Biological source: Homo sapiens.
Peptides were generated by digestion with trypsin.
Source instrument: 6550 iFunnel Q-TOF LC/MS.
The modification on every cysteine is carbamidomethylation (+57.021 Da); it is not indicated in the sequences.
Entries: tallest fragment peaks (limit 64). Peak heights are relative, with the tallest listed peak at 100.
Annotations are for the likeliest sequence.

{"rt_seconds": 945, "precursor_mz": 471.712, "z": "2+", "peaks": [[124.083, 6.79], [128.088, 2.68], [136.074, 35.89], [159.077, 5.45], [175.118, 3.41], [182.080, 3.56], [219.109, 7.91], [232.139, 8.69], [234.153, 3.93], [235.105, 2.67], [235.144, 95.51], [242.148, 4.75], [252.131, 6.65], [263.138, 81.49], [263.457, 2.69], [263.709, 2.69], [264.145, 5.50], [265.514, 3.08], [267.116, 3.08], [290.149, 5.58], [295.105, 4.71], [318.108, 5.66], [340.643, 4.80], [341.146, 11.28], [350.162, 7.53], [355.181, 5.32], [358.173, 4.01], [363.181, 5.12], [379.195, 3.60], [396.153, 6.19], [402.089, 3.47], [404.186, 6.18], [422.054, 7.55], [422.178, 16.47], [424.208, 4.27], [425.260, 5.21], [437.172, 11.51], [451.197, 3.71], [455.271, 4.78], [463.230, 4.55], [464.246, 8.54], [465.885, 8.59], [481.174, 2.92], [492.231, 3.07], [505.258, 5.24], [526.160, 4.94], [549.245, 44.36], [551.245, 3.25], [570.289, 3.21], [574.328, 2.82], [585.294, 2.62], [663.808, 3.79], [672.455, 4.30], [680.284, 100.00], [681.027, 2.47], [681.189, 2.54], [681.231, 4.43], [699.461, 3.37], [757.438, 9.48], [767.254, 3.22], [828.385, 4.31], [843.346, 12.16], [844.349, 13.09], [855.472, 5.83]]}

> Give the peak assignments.
y1+ +R 175.118; y2+ +G 232.139; y3+ +M 363.181; y4+ +E 492.231; y5+ +G 549.245; y6+ +M 680.284; y6++ 340.643; y7+ +Y 843.346; y7++ 422.178; b2+ +VY 263.138; b4+ +MG 451.197; a2+ 235.144; int. YMGE 481.174; imm Y 136.074; y7+ isotope 844.349

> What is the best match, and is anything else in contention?
VYMGEMGR 99%